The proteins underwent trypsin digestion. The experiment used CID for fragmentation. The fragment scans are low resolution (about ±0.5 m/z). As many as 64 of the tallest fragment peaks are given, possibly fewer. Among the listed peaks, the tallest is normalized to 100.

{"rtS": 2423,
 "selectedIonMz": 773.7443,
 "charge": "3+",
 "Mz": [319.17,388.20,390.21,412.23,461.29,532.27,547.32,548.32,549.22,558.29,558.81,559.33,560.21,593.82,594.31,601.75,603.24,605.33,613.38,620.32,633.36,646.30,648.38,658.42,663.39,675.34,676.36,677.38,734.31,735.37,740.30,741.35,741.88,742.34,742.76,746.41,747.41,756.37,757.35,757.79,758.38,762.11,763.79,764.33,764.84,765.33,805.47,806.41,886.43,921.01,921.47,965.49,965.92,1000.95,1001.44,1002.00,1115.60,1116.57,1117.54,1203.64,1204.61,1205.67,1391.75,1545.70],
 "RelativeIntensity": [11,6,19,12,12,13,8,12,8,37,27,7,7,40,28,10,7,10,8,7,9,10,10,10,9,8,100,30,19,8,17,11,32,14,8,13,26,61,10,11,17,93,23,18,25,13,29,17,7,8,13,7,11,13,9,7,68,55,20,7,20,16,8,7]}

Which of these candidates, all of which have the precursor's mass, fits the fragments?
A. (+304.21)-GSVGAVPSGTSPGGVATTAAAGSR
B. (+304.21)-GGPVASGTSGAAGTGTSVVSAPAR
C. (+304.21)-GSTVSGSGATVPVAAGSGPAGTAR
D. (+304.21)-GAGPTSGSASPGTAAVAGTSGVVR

(+304.21)-GSVGAVPSGTSPGGVATTAAAGSR, candidate A. Matched b and y ions by option: 16 for A, 0 for B, 2 for C and 2 for D.

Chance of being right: 99%
Ions assigned: 676.36 = b5, 1115.60 = y13, 1116.57 = y13 13C, 558.29 = y13 2+, 677.38 = b5 13C, 805.47 = y9, 747.41 = a6, 1204.61 = b11, 390.21 = y4, 734.31 = y8, 806.41 = y9 13C, 1205.67 = b11 13C, 1000.95 = b21 2+, 532.27 = y6, 548.32 = b3, 461.29 = y5, 965.92 = b20 2+, 757.79 = b15 2+, 319.17 = y3, 658.42 = b5-H2O, 605.33 = b4, 648.38 = a5, 601.75 = y14 2+, 633.36 = y7, 735.37 = y8 13C, 921.01 = b19-H2O 2+, 388.20 = b6 2+